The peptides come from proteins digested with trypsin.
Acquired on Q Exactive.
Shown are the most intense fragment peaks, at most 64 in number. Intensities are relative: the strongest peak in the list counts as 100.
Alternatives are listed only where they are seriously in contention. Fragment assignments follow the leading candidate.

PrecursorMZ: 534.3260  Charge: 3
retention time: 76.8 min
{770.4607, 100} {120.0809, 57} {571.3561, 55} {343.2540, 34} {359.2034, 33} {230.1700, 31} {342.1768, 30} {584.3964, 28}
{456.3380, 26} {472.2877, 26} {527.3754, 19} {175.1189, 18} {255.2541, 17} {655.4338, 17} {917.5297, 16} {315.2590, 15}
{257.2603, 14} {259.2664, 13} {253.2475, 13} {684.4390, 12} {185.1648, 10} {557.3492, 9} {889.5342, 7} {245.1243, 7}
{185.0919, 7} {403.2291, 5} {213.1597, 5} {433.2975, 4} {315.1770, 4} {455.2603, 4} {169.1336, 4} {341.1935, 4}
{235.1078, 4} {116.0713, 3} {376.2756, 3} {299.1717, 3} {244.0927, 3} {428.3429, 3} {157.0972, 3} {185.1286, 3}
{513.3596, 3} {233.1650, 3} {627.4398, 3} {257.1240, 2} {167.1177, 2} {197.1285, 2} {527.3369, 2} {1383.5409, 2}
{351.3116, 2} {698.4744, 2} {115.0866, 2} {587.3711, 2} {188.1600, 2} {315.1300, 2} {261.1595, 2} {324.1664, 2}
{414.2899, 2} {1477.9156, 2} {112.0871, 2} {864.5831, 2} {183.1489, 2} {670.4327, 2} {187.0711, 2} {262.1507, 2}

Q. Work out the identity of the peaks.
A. 112.0871 immonium R-NH3, 120.0809 immonium F, 157.0972 internal PS-CO, 175.1189 y1, 185.0919 internal PS, 185.1286 internal IA, 185.1648 internal IV-CO, 187.0711 internal AD, 213.1597 internal IV, 230.1700 whole tag, 233.1650 internal FI-CO, 244.0927 internal GAD, 245.1243 y2-NH3, 261.1595 internal FI, 262.1507 y2, 315.1300 internal AGAD, 315.2590 a1, 341.1935 y3-H2O, 342.1768 y3-NH3, 343.2540 b1, 359.2034 y3, 428.3429 a2, 455.2603 y4-NH3, 456.3380 b2, 472.2877 y4, 527.3754 b3, 571.3561 y5, 584.3964 b4, 627.4398 a5, 655.4338 b5, 684.4390 y6, 770.4607 b6, 889.5342 a7, 917.5297 b7

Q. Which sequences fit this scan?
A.
#1 (tmt)-IIAGADFIVIPSR (99%)

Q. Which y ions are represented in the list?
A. y1, y2, y3, y4, y5 and y6.

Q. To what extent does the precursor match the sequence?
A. Theoretical m/z 534.3256; mass error +0.7 ppm.